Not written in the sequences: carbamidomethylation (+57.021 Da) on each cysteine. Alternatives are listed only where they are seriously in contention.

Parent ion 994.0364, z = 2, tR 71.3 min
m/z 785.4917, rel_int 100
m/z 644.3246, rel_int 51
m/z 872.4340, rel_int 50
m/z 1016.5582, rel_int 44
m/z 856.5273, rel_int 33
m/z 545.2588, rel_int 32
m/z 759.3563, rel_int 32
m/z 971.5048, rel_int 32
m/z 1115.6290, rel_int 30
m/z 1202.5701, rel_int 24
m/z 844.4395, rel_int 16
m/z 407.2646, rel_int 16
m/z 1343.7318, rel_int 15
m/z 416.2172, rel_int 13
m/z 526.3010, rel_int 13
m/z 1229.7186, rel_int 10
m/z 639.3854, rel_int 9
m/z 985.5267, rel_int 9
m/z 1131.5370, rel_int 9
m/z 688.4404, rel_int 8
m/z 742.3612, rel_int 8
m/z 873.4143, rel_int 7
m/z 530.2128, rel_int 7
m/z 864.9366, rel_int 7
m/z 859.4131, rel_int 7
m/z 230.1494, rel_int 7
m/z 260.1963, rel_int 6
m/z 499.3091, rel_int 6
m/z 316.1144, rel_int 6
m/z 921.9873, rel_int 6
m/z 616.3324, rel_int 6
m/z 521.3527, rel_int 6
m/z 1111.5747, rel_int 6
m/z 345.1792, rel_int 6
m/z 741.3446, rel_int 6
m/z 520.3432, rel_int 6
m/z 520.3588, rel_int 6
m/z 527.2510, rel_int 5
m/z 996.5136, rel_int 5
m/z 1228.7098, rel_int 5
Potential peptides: none found

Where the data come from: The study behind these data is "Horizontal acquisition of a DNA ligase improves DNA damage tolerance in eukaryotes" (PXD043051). Source organism: Adineta vaga. Recorded for this sample: material: whole animal soluble protein extract. Cleaved with trypsin. The instrument used was timsTOF Pro.